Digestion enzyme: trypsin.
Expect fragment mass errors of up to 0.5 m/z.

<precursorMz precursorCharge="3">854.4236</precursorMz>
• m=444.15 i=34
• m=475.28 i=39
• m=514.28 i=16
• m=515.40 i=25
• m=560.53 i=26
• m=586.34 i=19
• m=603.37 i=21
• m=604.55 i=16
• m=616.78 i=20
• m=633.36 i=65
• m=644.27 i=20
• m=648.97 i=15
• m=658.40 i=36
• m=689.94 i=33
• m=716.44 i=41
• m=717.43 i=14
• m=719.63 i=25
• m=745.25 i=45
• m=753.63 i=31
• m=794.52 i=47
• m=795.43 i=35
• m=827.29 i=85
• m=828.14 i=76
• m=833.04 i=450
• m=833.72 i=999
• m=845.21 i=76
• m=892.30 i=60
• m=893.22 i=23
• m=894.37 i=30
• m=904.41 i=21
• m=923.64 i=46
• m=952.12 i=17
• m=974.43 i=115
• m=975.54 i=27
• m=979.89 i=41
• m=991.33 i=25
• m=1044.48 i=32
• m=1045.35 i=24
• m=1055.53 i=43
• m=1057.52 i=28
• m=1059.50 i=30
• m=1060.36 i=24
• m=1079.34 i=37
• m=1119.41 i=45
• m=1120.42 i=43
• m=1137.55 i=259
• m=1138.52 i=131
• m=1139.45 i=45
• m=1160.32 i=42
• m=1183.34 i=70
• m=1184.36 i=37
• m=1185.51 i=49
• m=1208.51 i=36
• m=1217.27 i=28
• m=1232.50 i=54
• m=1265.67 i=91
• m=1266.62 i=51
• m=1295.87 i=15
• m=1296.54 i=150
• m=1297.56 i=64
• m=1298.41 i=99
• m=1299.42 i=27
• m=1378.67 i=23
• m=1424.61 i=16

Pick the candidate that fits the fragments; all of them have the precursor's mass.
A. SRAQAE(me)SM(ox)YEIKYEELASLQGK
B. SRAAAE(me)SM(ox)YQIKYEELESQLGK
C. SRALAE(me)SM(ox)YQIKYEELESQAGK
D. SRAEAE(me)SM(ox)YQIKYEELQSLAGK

Answer: D, SRAEAE(me)SM(ox)YQIKYEELQSLAGK. In terms of matched b and y ions, the counts are 20 for A, 3 for B, 1 for C and 28 for D.

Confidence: good
Annotation: 475.28 [y5] | 603.37 [y6] | 716.44 [y7] | 974.43 [y9] | 1137.55 [y10] | 1265.67 [y11] | 633.36 [y11++] | 1378.67 [y12] | 689.94 [y12++] | 1059.50 [y18++] | 444.15 [b4] | 745.25 [b7] | 892.30 [b8] | 1183.34 [b10] | 1296.54 [b11] | 1424.61 [b12] | 794.52 [b13++] | 979.89 [b16++] | 827.29 [y8-H2O] | 717.43 [y7 iso1] | 893.22 [b8 iso1] | 975.54 [y9 iso1] | 1138.52 [y10 iso1] | 1184.36 [b10 iso1] | 1266.62 [y11 iso1] | 1297.56 [b11 iso1]